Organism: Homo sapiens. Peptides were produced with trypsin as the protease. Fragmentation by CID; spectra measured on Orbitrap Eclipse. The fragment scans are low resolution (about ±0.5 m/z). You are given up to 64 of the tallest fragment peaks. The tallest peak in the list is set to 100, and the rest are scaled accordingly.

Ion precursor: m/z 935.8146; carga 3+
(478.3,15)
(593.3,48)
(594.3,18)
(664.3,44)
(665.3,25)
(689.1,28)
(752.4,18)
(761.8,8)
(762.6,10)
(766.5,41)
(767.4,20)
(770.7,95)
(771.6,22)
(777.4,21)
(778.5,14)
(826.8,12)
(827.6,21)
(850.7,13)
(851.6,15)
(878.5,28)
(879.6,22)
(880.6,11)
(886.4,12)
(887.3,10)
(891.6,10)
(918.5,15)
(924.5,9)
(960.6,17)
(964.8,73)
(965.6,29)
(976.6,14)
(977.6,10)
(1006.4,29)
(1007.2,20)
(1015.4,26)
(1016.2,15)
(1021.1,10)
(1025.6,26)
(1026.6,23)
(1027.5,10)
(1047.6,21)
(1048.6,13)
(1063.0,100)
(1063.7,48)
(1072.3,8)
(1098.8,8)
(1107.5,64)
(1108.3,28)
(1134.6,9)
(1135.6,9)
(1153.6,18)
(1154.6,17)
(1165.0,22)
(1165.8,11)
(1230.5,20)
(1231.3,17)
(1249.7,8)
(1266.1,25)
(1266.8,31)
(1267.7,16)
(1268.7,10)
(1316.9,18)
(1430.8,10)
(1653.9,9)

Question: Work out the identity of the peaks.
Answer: 478.3: y4, 593.3: y5, 594.3: y5 isotope, 664.3: y6, 665.3: y6 isotope, 766.5: b4, 767.4: b4 isotope, 770.7: b11^2, 777.4: y7, 778.5: y7 isotope, 878.5: y8, 964.8: b14^2, 976.6: b6, 977.6: b6 isotope, 1015.4: b15^2, 1025.6: y9, 1047.6: b7, 1048.6: b7 isotope, 1063.0: b16-18^2, 1107.5: b17^2, 1134.6: b8, 1135.6: y10-18, 1153.6: y10, 1154.6: y10 isotope, 1249.7: y11-17, 1266.8: y11, 1267.7: y11 isotope

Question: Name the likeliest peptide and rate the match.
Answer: [TMTpro]-QFGEPLASNQYLQFTLADMATR
Reliability: firm

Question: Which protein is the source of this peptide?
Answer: Isobutyryl-CoA dehydrogenase, mitochondrial (ACAD8, Q9UKU7), residues 304 to 325.

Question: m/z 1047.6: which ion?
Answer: The m/z 1047.6 peak is b7, meaning the first 7 residues (QFGEPLA), charge 1+.

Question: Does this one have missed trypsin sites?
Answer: None present.